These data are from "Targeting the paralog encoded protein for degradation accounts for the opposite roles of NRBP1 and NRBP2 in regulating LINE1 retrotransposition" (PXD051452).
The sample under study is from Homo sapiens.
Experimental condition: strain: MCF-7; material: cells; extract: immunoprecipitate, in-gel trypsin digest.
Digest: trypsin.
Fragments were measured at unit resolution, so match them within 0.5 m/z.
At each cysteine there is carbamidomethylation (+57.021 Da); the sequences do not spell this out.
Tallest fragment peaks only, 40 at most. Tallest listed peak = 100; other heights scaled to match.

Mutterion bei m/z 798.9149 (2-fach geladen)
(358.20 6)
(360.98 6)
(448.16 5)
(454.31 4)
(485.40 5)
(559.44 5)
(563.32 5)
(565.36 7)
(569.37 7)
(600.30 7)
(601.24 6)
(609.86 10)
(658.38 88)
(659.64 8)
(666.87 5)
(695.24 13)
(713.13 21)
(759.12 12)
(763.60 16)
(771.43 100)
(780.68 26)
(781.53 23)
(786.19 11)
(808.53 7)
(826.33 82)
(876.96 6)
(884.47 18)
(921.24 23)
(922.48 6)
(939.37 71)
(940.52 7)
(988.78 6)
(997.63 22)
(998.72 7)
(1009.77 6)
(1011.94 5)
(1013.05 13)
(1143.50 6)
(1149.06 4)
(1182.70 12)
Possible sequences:
1. (+26.02)-DDGTGQLLLPLSDAR: 0.75
2. anything else: 0.25
Peak identities:
448.16 y4
563.32 y10++
600.30 b6
658.38 y6
695.24 b7-H2O
771.43 y7
826.33 b8
884.47 y8
939.37 b9
940.52 b9 iso1
997.63 y9
998.72 y9 iso1
1182.70 y11